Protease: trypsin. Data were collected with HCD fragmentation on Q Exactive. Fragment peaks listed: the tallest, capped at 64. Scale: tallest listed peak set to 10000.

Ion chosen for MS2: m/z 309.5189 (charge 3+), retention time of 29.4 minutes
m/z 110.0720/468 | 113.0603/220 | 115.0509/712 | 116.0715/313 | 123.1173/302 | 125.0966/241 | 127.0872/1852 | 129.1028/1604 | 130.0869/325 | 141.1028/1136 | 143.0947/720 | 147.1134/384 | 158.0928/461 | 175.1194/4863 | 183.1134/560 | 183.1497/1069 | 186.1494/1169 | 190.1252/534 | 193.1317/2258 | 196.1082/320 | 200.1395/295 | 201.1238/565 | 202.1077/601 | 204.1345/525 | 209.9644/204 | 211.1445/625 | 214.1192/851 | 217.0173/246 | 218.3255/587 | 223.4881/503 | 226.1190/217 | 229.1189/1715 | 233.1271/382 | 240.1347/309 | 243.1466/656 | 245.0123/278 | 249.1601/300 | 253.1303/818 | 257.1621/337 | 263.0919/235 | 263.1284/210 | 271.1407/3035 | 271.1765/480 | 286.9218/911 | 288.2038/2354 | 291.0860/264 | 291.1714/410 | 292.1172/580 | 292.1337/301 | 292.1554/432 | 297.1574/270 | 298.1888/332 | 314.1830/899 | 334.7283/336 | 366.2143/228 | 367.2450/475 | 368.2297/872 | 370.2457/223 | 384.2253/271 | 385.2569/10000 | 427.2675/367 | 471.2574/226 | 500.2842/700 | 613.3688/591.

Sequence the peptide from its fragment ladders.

The 3+ precursor at m/z 309.5189 corresponds to a neutral mass of 925.535 Da.

y ladder from the C-terminus, baseline water + proton = 19.018:
y1 175.1194: +156.1016 = R
y2 288.2038: +113.0844 = L/I
y3 385.2569: +97.0531 = P
y4 500.2842: +115.0273 = D
y5 613.3688: +113.0846 = L/I
Subtracting the last y ion from MH+: 313.17 = a gap, left open

b-ion ladder, read starting at the N-terminus, from a single proton (1.007):
b ion 314.1830: +313.1757 = a gap, left open
b ion 427.2675: +113.0845 = L/I

Together the steps give {313.1757}LDPLR, with each open stretch written as its mass. L stands for leucine or isoleucine, which have the same mass.

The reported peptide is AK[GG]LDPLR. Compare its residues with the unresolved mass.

Gap 313.1757 -> AK[GG] (313.175)
Total: 925.535 Da calculated, 925.535 Da from the precursor.

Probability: 99%
Fragment annotation: 385.2569 y3; 175.1194 y1; 288.2038 y2; 193.1317 y3(2+); 229.1189 int(LD); 183.1497 int(PL-CO); 314.1830 b2; 368.2297 y3-NH3; 500.2842 y4; 211.1445 int(PL); 613.3688 y5; 201.1238 int(LD-CO); 271.1765 y2-NH3; 367.2450 y3-H2O; 158.0928 y1-NH3; 427.2675 b3; 297.1574 b2-NH3; 471.2574 int(K[GG]LD)